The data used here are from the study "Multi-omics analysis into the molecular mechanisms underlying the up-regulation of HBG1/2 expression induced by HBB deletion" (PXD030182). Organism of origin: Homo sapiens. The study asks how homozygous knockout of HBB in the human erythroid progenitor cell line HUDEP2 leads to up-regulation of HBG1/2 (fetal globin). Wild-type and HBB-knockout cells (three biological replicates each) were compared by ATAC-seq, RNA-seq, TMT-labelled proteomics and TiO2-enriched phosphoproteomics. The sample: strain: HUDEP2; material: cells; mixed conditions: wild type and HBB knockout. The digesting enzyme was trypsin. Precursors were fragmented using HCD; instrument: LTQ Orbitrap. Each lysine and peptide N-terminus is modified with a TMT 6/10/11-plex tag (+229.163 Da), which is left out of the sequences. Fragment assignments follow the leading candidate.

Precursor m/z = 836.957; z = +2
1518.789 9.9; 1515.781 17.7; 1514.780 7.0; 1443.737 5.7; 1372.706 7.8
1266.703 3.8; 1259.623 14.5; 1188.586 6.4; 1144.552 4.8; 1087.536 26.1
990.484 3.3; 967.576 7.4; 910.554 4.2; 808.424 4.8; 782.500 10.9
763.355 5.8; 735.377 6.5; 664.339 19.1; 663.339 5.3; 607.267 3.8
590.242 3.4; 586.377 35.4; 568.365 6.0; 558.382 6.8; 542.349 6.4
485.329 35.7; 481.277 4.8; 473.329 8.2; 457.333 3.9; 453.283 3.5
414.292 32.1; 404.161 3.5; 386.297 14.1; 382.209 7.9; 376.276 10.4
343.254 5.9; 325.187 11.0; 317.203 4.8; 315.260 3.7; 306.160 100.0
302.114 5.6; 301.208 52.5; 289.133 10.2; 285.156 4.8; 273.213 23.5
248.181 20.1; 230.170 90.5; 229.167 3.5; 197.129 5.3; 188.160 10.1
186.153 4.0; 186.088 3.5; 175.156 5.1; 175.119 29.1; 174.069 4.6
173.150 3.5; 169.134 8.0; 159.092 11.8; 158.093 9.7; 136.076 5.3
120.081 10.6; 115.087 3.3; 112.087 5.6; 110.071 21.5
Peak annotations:
Imm-R-NH3: 112.087
y1-NH3: 158.093
Imm-W: 159.092
internal PV-CO: 169.134
y1: 175.119
internal QG: 186.088
internal PV: 197.129
intact tag: 230.170
a1: 273.213
internal VQG: 285.156
y2-NH3: 289.133
b1: 301.208
internal WD: 302.114
y2: 306.160
internal PVQ: 325.187
internal PVQG: 382.209
a2: 386.297
y3-NH3: 404.161
b2: 414.292
a3: 457.333
internal PVQGV: 481.277
b3: 485.329
a4: 558.382
b4-H2O: 568.365
b4: 586.377
y4-NH3: 590.242
y4: 607.267
y6: 763.355
b6: 782.500
b7: 910.554
b8: 967.576
y8: 990.484
y9: 1087.536
y10: 1188.586
y11: 1259.623
y12: 1372.706
Ranked matches:
  AIATPVQGVWDMR (prob. 99%)
PTMs: only the fixed ones
Formula: C72[13C]4H122N19[15N]O20S
Theoretical neutral mass: 1671.8970 Da
Explained intensity: 74%
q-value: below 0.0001
Protein match: Protein argonaute-2 (AGO2, Q9UKV8)
Protein positions: 426-438
Measured neutral mass: 1671.899 Da